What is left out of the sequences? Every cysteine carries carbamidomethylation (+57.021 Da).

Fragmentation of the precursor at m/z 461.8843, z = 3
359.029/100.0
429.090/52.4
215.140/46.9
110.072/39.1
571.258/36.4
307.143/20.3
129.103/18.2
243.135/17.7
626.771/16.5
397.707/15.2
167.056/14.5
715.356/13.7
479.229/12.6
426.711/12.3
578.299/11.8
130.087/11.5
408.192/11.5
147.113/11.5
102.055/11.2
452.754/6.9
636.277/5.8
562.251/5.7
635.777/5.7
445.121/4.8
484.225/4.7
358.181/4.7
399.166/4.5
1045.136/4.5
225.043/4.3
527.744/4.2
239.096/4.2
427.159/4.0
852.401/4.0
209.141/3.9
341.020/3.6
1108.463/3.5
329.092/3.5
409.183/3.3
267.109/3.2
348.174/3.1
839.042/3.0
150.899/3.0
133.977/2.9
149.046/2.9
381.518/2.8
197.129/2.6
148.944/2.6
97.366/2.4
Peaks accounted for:
147.113 → y1 +K
307.143 → y2 +C
408.192 → y3 +T
479.229 → y4 +A
578.299 → y5 +V
715.356 → y6 +H
358.181 → y6++
852.401 → y7 +H
426.711 → y7++
484.225 → y8++ +D
527.744 → y9++ +S
571.258 → y10++ +S
635.777 → y11++ +E
243.135 → b2 +LE
129.103 → y1-H2O
130.087 → y1-NH3
562.251 → y10-H2O++
626.771 → y11-H2O++
215.140 → a2
427.159 → int(SSDH)
102.055 → imm. E
110.072 → imm. H
636.277 → y11++ iso1
Ranked matches:
1. LESSDHHVATCK	high
Mods: only the fixed ones | Theoretical neutral mass: 1382.6249 Da | Explained intensity: 56% | Bond coverage: 11 of 11 | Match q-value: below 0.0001 | Order taken from the database: none

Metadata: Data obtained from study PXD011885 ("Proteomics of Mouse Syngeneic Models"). Origin (species): Mus musculus. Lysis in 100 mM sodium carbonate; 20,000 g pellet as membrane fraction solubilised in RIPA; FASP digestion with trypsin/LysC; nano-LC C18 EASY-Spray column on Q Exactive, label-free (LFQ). Sample conditions: strain: EL4; tumor type: T cell lymphoma; extract: membrane-enriched fraction. Proteolysis: trypsin. The fragmentation method was HCD, and the measurements were made on Q Exactive.